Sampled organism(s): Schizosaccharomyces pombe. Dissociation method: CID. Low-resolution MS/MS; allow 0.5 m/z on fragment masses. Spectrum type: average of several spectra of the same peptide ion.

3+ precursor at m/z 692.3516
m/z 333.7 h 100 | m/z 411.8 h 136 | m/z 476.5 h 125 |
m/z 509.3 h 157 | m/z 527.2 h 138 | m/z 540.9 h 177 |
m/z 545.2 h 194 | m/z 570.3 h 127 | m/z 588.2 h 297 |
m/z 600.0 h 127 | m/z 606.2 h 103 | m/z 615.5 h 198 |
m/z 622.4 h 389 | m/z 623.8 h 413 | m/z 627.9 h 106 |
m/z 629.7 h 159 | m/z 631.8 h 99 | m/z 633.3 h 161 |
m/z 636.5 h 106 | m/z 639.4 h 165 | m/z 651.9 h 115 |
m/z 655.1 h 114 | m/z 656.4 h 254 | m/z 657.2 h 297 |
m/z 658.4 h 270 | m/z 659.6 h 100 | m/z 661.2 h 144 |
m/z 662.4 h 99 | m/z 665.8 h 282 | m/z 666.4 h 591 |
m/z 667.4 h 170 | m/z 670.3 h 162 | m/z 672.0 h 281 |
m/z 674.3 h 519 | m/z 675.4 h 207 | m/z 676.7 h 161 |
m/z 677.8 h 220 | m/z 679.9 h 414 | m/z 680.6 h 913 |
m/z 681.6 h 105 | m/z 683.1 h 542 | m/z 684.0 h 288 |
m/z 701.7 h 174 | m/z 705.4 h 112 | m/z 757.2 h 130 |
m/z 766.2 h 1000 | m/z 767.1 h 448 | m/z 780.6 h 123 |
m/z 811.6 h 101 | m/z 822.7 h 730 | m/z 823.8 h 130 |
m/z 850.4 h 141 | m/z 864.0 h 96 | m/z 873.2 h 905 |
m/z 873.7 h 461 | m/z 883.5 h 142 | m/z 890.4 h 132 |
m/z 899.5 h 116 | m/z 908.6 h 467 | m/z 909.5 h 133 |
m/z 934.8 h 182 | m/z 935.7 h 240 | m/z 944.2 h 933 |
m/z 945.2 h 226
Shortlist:
* STAATLESAYEERPPSLPR	99%
Chemical formula: C89H143N25O32 | Calculated mass: 2074.0331 Da | Intensity explained: 39% | Bond coverage: 8 of 18 | From protein: CUE domain-containing protein 5 (SPBC16E9.02c, O14319) | Organism: Schizosaccharomyces pombe | Residues whose order the peaks leave open: S1-T2, T5-L6, S8-A9, E11-R13, P14-R19
Marked peaks: [(666.4, "y6"), (540.9, "y9^2+"), (622.4, "y10^2+"), (701.7, "y12^2+"), (766.2, "y13^2+"), (873.2, "y15^2+"), (908.6, "y16^2+"), (944.2, "y17^2+"), (545.2, "b6"), (674.3, "b7"), (705.4, "b13^2+"), (822.7, "y14^2+ or y7"), (667.4, "y6 isotope"), (675.4, "b7 isotope")]